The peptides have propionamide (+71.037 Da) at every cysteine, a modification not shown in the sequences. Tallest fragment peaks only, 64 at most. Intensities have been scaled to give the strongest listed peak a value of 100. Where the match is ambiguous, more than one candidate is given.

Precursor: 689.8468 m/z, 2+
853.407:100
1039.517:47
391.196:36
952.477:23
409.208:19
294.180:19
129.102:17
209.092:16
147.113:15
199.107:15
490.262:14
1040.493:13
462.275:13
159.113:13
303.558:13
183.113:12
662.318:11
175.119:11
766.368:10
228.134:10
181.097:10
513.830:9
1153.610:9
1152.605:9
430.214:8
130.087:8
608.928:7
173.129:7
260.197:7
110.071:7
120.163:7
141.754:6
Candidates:
- EPISVSSQQM(diox)LK (highly likely)
Monoisotopic mass: 1377.6810 Da; Error: -1.4 ppm; Explained intensity: 59%; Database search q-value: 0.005; Source protein: Carbonic anhydrase 2 (CA2, P00921); Organism: Bos taurus; Residues whose order the peaks leave open: E1-P2, S7-M10
Peak identities: 147.113 -> y1, 260.197 -> y2, 766.368 -> y6, 853.407 -> y7, 952.477 -> y8, 1039.517 -> y9, 1152.605 -> y10, 129.102 -> y1-18, 130.087 -> y1-17, 662.318 -> y5-17, 209.092 -> b2-18, 409.208 -> b4-18, 199.107 -> a2, 1153.610 -> y10 iso1

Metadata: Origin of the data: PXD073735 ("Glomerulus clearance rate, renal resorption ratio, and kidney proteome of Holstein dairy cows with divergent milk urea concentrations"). Material from Bos taurus was analysed. Conditions of this sample: strain: German Holstein; material: kidney cortex and medulla; medium: total mixed ration, 15% crude protein. Protease for the digest: trypsin. Instrument = Q Exactive HF.